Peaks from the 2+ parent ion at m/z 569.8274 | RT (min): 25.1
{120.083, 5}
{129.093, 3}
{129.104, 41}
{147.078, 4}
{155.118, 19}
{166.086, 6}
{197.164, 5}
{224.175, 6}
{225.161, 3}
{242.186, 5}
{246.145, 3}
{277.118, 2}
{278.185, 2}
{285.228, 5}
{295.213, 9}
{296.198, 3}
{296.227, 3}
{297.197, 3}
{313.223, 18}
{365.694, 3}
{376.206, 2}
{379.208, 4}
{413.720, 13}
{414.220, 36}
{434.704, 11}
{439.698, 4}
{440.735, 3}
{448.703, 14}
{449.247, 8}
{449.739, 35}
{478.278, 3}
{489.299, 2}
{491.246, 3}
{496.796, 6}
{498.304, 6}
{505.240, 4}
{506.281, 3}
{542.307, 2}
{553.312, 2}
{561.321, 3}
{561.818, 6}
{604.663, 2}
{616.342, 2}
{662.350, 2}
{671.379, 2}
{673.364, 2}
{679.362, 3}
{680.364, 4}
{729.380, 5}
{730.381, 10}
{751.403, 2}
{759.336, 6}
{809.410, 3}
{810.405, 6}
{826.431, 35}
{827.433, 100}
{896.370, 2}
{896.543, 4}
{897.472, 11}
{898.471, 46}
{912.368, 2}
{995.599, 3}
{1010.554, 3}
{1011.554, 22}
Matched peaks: 120.083 immonium F; 166.086 y1; 224.175 b2-H2O; 225.161 b2-NH3; 242.186 b2; 285.228 a3; 295.213 b3-H2O; 296.198 b3-NH3; 313.223 b3; 379.208 y3; 413.720 y8^2; 478.278 y4; 729.380 y7; 809.410 y8-NH3; 826.431 y8; 897.472 y9; 1010.554 y10
Best candidate: KLAPGGHVGRF (secure, 99%)
Elemental formula: C52H83N17O12
Precursor error: -0.4 ppm
Share of listed intensity explained: 23%
Bonds covered: 7 of 10
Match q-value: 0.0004
From protein: Large ribosomal subunit protein uL4 (RPL4, P36578)
Location: 239-249
Precursor neutral mass: 1137.640 Da
Order not fixed by the main ion series: G5-H7, G9-R10

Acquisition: Species: Homo sapiens. Recorded for this sample: strain: HEK 293T; extract: chymotrypsin digest. Peptides were generated by digestion with chymotrypsin. Spectra were acquired by HCD fragmentation; the instrument was Q Exactive.